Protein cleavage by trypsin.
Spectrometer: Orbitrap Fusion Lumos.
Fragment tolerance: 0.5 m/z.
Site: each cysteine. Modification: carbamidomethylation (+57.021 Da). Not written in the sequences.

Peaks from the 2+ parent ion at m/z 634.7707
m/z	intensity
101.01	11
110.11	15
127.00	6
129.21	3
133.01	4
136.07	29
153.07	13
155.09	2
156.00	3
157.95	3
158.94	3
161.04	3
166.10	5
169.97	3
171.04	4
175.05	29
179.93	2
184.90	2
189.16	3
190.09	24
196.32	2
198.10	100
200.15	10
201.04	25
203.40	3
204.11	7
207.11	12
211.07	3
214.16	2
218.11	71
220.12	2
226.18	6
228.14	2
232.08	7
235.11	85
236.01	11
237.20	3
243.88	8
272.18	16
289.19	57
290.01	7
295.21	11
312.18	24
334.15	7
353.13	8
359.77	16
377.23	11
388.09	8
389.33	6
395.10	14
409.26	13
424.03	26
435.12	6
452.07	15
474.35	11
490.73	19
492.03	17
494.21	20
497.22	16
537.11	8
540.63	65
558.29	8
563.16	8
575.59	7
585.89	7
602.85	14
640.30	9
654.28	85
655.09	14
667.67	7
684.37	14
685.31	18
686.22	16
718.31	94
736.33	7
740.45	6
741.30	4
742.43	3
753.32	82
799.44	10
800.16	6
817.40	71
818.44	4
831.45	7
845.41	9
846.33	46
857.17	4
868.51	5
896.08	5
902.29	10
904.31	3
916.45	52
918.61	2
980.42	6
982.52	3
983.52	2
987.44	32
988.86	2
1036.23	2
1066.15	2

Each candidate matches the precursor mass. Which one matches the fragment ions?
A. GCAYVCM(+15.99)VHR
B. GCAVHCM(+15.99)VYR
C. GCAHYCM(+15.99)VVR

Answer: A

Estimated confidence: 99%
Peaks accounted for:
imm(H): 110.11
imm(Y): 136.07
y1: 175.05
a2: 190.09
b2-H2O: 200.15
b2: 218.11
b3: 289.19
y2-NH3: 295.21
y2: 312.18
y5++: 359.77
y6++: 409.26
b4: 452.07
y7++: 490.73
y4: 558.29
y5: 718.31
y6: 817.40
y6 iso1: 818.44
y7: 980.42